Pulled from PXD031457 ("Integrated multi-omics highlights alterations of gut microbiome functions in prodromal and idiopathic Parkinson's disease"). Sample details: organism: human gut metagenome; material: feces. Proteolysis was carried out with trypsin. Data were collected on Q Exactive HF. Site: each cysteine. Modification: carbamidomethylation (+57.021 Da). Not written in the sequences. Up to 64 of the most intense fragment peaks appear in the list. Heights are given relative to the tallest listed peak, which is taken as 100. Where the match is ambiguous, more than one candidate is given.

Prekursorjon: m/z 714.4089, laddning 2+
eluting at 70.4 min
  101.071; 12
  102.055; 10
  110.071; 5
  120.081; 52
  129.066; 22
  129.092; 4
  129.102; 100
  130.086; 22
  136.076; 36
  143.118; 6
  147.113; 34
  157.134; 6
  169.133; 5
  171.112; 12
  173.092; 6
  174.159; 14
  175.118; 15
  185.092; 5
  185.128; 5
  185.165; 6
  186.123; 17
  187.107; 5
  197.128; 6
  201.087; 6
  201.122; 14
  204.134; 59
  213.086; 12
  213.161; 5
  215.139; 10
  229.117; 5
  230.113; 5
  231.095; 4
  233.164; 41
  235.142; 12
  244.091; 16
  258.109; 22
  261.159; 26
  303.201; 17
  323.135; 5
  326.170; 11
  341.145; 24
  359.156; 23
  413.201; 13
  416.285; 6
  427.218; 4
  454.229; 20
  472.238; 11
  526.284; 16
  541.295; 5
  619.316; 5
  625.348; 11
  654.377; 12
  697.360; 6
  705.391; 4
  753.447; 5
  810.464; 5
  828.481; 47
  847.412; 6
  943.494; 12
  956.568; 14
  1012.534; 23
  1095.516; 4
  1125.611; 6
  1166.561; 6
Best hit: GAETLKPSIDLVGK
How sure: near certain
Molecular formula: C63H110N16O21 | Calculated monoisotopic mass: 1426.8031 Da | Mass error: +0.1 ppm | Intensity explained: 65% | Order taken from the database: G1-A2, P7-D10
Annotated peaks:
129.102 → y1-H2O
204.134 → y2
828.481 → y8
147.113 → y1
341.145 → b4-H2O
1012.534 → b10
359.156 → b4
258.109 → b3
129.066 → b2
130.086 → y1-NH3
454.229 → b5-H2O
303.201 → y3
186.123 → y2-H2O
526.284 → internal PSIDL
201.122 → internal SI
956.568 → y9
413.201 → internal PSID
101.071 → a2
213.086 → internal ET-H2O
625.348 → internal PSIDLV
472.238 → b5
215.139 → internal TL
102.055 → imm. E
416.285 → y4
1125.611 → b11
185.165 → internal LV-CO
173.092 → internal AE-CO
201.087 → internal AE
197.128 → internal TL-H2O
185.092 → internal PS
213.161 → internal LV
230.113 → a3
810.464 → y8-H2O
187.107 → y2-NH3
229.117 → internal ID
231.095 → internal ET